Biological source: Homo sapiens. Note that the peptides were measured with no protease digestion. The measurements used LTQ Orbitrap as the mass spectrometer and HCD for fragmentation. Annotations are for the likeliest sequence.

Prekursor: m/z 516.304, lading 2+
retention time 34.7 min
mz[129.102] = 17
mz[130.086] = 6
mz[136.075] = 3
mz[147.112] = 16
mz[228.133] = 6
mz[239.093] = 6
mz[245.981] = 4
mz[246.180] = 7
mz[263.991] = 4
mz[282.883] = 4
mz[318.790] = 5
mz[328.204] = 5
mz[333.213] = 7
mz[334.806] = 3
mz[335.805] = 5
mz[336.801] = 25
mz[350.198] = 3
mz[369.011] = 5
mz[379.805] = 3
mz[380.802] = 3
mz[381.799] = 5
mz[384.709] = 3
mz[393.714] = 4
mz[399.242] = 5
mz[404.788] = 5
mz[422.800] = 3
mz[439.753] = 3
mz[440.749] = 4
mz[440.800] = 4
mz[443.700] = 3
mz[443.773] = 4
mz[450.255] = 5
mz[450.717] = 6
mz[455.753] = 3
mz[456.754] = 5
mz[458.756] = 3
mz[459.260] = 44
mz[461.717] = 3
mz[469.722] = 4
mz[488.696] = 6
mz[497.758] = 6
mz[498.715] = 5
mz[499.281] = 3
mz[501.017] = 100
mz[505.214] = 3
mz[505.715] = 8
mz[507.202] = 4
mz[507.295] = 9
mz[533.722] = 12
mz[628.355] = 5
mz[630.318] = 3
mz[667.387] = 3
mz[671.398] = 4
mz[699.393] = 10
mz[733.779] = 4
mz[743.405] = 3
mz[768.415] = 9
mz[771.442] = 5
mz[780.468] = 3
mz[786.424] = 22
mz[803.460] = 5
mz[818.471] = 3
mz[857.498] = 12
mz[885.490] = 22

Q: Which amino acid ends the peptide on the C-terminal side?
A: The residue is lysine (K).

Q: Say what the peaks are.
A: 786.424 [b8], 885.490 [b9], 129.102 [y1-18], 147.112 [y1], 857.498 [a9], 699.393 [b7], 768.415 [b8-18], 507.295 [precursor-18^2], 333.213 [y3], 246.180 [y2], 130.086 [y1-17], 628.355 [b6], 671.398 [y7], 393.714 [b8^2], 350.198 [b7^2], 818.471 [y8], 384.709 [b8-18^2]

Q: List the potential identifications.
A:
1. GRFGPLASVK (0.99)

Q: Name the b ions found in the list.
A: b6, b7, b8 and b9.

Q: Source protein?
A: U2 snRNP-associated SURP motif-containing protein (U2SURP, O15042), residues 295 to 304.

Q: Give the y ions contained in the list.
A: y1, y2, y3, y7 and y8.